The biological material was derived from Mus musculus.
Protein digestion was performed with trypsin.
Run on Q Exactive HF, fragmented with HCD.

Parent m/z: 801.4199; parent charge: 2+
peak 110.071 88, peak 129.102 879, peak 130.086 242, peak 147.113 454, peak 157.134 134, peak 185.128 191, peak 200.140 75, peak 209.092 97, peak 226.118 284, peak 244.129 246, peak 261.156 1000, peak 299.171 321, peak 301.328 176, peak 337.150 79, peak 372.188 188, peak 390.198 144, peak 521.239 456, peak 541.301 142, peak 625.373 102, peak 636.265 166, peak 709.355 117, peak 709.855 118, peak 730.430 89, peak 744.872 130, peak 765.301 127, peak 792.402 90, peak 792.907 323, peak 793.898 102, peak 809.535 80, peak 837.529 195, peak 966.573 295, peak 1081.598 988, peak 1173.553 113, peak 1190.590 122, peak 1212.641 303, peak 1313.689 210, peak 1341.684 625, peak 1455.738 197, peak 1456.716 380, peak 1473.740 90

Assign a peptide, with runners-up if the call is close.
1. IANIGRLVEDMENK | 0.99

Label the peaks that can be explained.
| m/z | ion |
|---|---|
| 261.156 | y2 |
| 1081.598 | b10 |
| 129.102 | y1-H2O |
| 1341.684 | b12 |
| 521.239 | y4 |
| 147.113 | y1 |
| 792.907 | prec-NH3 2+ |
| 299.171 | b3 |
| 1212.641 | b11 |
| 966.573 | b9 |
| 244.129 | y2-NH3 |
| 130.086 | y1-NH3 |
| 1313.689 | a12 |
| 1455.738 | b13 |
| 837.529 | b8 |
| 185.128 | b2 |
| 372.188 | y3-H2O |
| 636.265 | y5 |
| 390.198 | y3 |
| 541.301 | b10 2+ |
| 157.134 | a2 |
| 744.872 | y13 2+ |
| 765.301 | y6 |
| 1190.590 | y10 |
| 709.855 | y12 2+ 13C |
| 709.355 | y12 2+ |
| 1173.553 | y10-NH3 |
| 625.373 | b6 |
| 809.535 | a8 |

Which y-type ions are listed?
y1, y2, y3, y4, y5, y6, y10, y12 and y13.

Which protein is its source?
F-actin-capping protein subunit beta (Capzb, P47757), residues 210 to 223.

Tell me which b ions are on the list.
b2, b3, b6, b8, b9, b10, b11, b12 and b13.

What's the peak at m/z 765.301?
m/z 765.301 is due to y6, that is, the last 6 residues (EDMENK), charge 1+.